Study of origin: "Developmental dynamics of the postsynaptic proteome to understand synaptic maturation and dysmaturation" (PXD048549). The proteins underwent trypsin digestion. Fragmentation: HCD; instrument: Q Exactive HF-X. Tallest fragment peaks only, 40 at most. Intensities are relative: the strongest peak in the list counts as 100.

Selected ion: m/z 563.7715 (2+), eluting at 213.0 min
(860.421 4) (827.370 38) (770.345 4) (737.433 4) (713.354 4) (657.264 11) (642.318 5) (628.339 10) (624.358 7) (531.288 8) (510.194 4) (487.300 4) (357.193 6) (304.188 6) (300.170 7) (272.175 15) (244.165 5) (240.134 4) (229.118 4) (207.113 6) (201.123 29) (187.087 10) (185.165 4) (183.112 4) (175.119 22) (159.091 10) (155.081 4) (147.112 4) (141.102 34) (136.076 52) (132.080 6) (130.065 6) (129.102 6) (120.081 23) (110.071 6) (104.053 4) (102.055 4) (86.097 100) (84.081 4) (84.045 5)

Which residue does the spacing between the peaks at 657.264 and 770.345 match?
A residue mass of 113.084, that of leucine or isoleucine (L/I), matches the observed gap of 113.081.

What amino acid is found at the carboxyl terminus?
Arginine (R)

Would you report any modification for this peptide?
Yes, report carboxymethylation on C6.

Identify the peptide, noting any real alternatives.
LWGLFC(cm)SSR
Est. probability: 99%

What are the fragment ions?
imm. L/I at 86.10, imm. F at 120.08, imm. W at 159.09, y1 at 175.12, a2 at 272.18, b2 at 300.17, b3 at 357.19, y4 at 510.19, y5 at 657.26, y6 at 770.35, y7 at 827.37

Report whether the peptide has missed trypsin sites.
It has none.

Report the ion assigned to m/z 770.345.
That's y6 at m/z 770.345, in other words the last 6 residues (LFCSSR), charge 1+.

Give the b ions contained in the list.
b2 and b3.